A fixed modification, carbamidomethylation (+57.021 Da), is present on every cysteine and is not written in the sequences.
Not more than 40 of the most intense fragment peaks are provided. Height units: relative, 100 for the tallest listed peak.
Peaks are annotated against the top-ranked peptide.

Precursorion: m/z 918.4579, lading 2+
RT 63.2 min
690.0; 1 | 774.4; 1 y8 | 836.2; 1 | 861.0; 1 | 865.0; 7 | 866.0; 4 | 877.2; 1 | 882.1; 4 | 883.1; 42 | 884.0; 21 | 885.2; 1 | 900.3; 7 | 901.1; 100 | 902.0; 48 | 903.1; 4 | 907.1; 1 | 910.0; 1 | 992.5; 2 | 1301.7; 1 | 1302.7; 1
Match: SSSSDAPLVAFGASDGVIR
Probability correct: 60%

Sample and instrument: Protease used: trypsin. Fragmentation by CID. Expect fragment mass errors of up to 0.5 m/z.